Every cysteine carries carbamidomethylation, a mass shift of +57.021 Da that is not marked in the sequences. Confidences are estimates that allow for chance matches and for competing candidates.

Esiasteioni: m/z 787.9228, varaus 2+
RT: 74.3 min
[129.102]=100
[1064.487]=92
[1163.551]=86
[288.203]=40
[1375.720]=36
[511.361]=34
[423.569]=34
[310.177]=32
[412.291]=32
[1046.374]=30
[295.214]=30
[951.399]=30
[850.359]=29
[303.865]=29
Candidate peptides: {"KALVVITDNNSGTDK": 0.90}
Modifications: none
Chemical formula: C66H115N19O25
Theoretical neutral mass: 1573.8312 Da
Bonds covered: 5 of 14
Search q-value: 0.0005
Species: Stylophora pistillata
Measured neutral mass: 1573.831 Da
Matched peaks:
129.102  y1-H2O
1064.487  y10
1163.551  y11
1375.720  y13
511.361  b5
412.291  b4
295.214  b3-H2O
951.399  y9
850.359  y8

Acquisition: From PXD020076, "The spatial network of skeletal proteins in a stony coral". This one is from Stylophora pistillata. Experimental condition: material: skeleton (cleaned skeletal powder); treatment: BS3 cross-linking; extract: EDTA-soluble skeletal organic matrix. The peptides come from proteins digested with trypsin. The peptides were measured on Q Exactive HF.